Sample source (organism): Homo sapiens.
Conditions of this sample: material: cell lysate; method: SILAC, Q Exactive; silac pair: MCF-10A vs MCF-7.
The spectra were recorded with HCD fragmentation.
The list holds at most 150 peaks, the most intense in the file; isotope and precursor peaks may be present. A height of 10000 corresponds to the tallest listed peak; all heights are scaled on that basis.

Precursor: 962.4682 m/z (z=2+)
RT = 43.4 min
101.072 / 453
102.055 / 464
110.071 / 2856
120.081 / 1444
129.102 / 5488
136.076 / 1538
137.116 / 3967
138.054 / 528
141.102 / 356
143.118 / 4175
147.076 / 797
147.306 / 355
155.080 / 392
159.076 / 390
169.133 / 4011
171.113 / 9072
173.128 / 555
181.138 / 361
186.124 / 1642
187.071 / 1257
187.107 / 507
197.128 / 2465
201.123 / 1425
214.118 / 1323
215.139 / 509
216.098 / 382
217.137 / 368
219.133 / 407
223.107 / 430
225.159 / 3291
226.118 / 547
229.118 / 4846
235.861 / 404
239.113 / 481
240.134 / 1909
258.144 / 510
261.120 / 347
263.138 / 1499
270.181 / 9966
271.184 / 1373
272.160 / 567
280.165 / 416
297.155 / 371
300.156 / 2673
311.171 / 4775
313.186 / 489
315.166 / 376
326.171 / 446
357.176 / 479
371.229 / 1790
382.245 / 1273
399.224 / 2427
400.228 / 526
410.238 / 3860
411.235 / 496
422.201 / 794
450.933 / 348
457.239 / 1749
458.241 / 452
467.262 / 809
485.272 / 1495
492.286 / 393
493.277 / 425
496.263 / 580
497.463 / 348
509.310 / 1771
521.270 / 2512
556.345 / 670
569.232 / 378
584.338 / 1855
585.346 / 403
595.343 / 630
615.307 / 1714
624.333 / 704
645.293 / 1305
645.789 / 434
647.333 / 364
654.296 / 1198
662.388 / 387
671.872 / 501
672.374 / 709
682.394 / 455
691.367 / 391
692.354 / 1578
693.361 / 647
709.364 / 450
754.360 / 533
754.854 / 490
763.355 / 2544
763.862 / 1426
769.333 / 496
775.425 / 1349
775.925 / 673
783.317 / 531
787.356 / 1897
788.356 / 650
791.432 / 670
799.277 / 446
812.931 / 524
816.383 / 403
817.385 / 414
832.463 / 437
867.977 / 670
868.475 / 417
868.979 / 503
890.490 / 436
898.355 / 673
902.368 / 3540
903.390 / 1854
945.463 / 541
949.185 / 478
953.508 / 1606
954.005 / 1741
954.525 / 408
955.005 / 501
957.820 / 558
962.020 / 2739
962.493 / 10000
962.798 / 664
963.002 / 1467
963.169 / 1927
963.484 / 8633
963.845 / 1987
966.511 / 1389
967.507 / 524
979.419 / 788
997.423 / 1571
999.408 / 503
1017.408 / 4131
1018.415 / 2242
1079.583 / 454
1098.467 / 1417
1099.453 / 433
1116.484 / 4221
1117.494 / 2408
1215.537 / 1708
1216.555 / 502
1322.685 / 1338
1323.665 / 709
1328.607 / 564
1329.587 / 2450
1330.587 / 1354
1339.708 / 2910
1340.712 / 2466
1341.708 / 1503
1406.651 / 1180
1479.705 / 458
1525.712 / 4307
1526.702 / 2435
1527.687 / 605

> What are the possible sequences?
GLVEPVNVVDN(deam)GDGTHTVT
Est. probability: 0.99

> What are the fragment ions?
y2 219.133 | y4 457.239 | y6 615.307 | y8 787.356 | y10 1017.408 | y11 1116.484 | y12 1215.537 | y13 1329.587 | y15 1525.712 | y15^2 763.355 | b2 171.113 | b3 270.181 | b4 399.224 | b6 595.343 | y1-H2O 102.055 | y2-H2O 201.123 | y10-H2O 999.408 | y11-H2O 1098.467 | y11-NH3 1099.453 | y15-H2O^2 754.360 | b7-H2O 691.367 | b7-NH3 692.354 | b8-NH3 791.432 | b9-NH3 890.490 | a2 143.118 | a4 371.229 | internal-GT 159.076 | internal-PV-CO 169.133 | internal-VN-CO 186.124 | internal-PV 197.128 | internal-VN 214.118 | internal-VE 229.118 | internal-TH 239.113 | internal-PVN 311.171 | internal-VNV 313.186 | internal-VEP 326.171 | internal-PVNV 410.238 | internal-PVNVV 509.310 | internal-PVNVVD 624.333 | imm(H) 110.071 | b3 iso1 271.184 | b4 iso1 400.228 | y4 iso1 458.241 | b7-NH3 iso1 693.361 | y15^2 iso1 763.862 | y8 iso1 788.356 | y10 iso1 1018.415 | y11 iso1 1117.494 | y13 iso1 1330.587

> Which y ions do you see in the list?
y2, y4, y6, y8, y10, y11, y12, y13 and y15.

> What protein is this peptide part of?
Filamin-B (FLNB, O75369), residues 1464 to 1482.

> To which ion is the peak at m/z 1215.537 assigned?
The m/z 1215.537 peak is y12, meaning the last 12 residues (VVDNGDGTHTVT), charge 1+.